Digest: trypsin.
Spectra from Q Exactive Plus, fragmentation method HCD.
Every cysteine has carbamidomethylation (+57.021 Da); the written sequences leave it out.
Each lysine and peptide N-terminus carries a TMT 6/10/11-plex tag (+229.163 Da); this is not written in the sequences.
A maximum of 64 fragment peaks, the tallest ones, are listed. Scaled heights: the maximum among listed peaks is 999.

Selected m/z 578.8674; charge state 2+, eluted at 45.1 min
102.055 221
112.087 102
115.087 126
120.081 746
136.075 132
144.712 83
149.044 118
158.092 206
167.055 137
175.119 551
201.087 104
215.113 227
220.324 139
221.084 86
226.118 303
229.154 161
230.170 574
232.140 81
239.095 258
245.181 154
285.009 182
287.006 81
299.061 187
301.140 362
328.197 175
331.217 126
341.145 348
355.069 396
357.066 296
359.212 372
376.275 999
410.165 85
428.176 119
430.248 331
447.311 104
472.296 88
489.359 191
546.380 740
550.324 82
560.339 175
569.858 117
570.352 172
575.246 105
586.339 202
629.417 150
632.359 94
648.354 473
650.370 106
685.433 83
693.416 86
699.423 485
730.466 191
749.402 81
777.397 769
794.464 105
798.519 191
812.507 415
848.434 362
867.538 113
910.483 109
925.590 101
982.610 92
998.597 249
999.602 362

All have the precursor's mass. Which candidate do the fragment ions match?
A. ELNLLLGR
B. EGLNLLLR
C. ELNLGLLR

Candidate A: ELNLLLGR. How many b and y ions does each candidate match? 11 for A, 4 for B and 8 for C.

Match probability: 99%
Ion assignments: y1 at 175.119, y2 at 232.140, y6 at 685.433, y7 at 798.519, b1 at 359.212, b2 at 472.296, b3 at 586.339, b4 at 699.423, b5 at 812.507, b6 at 925.590, b7 at 982.610, y1-NH3 at 158.092, y2-NH3 at 215.113, y3-NH3 at 328.197, a1 at 331.217, precursor-H2O++ at 569.858, precursor-NH3++ at 570.352, imm(E) at 102.055, imm(R-NH3) at 112.087, whole tag at 230.170
Probable second peptide in the scan: EAFAEAPQDSFVTM(ox)GIK [z=4] - y1 at 376.275, b2 at 430.248, y2 at 489.359, y3 at 546.380, b4 at 648.354, y4 at 693.416, b5 at 777.397, y5 at 794.464, b6 at 848.434